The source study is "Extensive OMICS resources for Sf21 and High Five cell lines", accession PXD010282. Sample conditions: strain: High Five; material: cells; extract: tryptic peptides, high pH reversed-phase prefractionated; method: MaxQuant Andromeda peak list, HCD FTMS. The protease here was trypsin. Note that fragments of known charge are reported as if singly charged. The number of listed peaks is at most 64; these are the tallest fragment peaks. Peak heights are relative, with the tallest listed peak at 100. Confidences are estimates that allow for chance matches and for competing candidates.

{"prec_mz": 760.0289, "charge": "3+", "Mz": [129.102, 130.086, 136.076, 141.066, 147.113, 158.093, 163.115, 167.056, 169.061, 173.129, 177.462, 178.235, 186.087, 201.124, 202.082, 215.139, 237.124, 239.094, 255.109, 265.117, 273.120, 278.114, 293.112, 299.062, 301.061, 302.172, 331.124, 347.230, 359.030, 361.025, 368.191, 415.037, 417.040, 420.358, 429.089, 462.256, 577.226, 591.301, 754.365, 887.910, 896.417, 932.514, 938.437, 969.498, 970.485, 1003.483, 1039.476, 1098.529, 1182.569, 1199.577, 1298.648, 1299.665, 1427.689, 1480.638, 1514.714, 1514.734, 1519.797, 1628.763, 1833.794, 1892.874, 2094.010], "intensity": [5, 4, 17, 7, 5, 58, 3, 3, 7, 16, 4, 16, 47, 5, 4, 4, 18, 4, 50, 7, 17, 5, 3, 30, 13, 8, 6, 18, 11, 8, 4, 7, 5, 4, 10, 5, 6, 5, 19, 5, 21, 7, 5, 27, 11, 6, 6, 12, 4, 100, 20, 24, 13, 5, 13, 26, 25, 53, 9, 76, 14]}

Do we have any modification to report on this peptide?
No modifications to list.

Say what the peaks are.
m/z 147.113: y1 +K
m/z 347.230: y3 +SL
m/z 462.256: y4 +D
m/z 591.301: y5 +E
m/z 754.365: y6 +Y
m/z 1098.529: y9 +ESK
m/z 1199.577: y10 +T
m/z 1298.648: y11 +V
m/z 1427.689: y12 +E
m/z 1514.714: y13 +S
m/z 1628.763: y14 +N
m/z 896.417: y15^2+ +Y
m/z 1892.874: y16 +T
m/z 1003.483: y17^2+ +I
m/z 186.087: b2 +NA
m/z 273.120: b3 +S
m/z 129.102: y1-H2O
m/z 130.086: y1-NH3
m/z 887.910: y15-NH3^2+
m/z 169.061: b2-NH3
m/z 255.109: b3-H2O
m/z 368.191: b4-H2O
m/z 158.093: a2
m/z 173.129: int. SI-CO
m/z 201.124: int. SI
m/z 202.082: int. NS
m/z 215.139: int. IT
m/z 237.124: int. TY-CO
m/z 265.117: int. TY
m/z 278.114: int. YN
m/z 293.112: int. YE
m/z 302.172: int. SIT
m/z 331.124: int. NSE
m/z 136.076: immonium Y

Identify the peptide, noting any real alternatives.
NASITYNSEVTESKYEDSLK (confident, 99%)

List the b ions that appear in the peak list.
b2 and b3.

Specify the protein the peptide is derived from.
Kinesin-like protein KIF20B isoform X1 (LOC113499871, A0A7E5W7P1, Trichoplusia ni), residues 723 to 742.

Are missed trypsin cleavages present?
1, after K14.

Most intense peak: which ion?
The m/z 1199.577 peak is y10, meaning the last 10 residues (TESKYEDSLK), charge 1+.